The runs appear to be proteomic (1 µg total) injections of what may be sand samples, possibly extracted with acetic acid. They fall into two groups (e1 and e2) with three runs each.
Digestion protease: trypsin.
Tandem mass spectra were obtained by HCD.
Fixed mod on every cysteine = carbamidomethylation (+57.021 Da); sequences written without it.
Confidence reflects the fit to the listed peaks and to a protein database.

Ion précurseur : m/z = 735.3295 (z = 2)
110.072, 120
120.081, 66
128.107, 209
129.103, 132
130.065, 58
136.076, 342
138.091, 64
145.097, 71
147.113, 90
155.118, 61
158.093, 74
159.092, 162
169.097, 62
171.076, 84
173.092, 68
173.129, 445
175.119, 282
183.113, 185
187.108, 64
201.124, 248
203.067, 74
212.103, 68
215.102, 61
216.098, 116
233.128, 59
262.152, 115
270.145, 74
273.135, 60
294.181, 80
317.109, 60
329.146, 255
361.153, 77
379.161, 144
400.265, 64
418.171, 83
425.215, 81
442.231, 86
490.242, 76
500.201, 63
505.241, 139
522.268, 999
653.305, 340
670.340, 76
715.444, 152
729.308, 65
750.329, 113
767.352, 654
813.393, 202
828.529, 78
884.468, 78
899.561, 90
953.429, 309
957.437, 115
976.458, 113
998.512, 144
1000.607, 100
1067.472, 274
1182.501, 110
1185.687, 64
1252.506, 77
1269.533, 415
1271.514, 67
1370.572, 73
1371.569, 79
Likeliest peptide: VTSDNWNMPYSR
Assignment confidence: 0.99
Modifications: none | Molecular formula: C63H92N18O21S | Theoretical neutral mass: 1468.6405 Da | Precursor mass error: +2.7 ppm | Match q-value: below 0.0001 | Observed mass: 1468.644 Da | Residues whose order the peaks leave open: none
Peak annotations: 175.12 y1, 262.15 y2, 425.22 y3, 522.27 y4, 653.31 y5, 767.35 y6, 953.43 y7, 1067.47 y8, 1182.50 y9, 1269.53 y10, 1370.57 y11, 201.12 b2, 158.09 y1-NH3, 505.24 y4-NH3, 750.33 y6-NH3, 1252.51 y10-NH3, 183.11 b2-H2O, 270.15 b3-H2O, 500.20 b5-NH3, 173.13 a2, 203.07 internal SD, 317.11 internal SDN, 136.08 immonium Y, 159.09 immonium W, 1371.57 y11 iso1
Another precursor seems to contribute: NTYIYPPEPSMR, 2+, precursor 734.36. Ions: 216.10 b2, 379.16 b3, 490.24 y4, 813.39 y7, 976.46 y8